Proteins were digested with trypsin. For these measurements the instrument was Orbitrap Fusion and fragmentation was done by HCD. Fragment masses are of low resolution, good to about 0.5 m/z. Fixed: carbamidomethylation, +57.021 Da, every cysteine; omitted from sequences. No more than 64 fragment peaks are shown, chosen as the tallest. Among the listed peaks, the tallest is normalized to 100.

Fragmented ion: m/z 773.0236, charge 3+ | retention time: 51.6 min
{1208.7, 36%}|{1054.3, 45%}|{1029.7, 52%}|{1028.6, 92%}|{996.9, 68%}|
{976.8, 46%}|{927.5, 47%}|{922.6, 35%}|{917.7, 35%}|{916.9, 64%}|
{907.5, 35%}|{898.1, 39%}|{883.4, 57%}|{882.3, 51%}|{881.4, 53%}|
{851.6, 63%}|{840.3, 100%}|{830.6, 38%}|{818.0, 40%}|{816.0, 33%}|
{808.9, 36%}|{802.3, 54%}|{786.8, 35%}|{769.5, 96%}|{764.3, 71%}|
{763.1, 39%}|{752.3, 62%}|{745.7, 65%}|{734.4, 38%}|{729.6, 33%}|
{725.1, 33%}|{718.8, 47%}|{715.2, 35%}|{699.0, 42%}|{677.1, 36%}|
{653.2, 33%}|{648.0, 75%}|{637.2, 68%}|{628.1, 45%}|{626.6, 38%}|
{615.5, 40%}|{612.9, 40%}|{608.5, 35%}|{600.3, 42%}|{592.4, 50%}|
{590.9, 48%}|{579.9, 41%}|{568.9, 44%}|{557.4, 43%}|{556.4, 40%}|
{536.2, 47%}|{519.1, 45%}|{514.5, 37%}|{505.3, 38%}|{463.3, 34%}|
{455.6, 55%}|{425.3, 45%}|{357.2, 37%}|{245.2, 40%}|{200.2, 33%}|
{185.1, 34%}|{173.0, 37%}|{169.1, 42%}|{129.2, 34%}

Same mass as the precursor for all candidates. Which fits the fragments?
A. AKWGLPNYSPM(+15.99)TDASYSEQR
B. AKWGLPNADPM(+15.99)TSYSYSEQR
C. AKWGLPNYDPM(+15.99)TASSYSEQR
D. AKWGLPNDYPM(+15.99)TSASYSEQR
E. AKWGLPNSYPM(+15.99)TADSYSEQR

Candidate D: AKWGLPNDYPM(+15.99)TSASYSEQR.

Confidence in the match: 0.99
Peaks accounted for: 840.3 [y7+]; 769.5 [y6+]; 1028.6 [y9+]; 637.2 [y11++]; 881.4 [y15++]; 1029.7 [y9+ 13C]; 927.5 [y8+]; 718.8 [y12++]; 519.1 [y4+]; 556.4 [b5+]; 200.2 [b2+]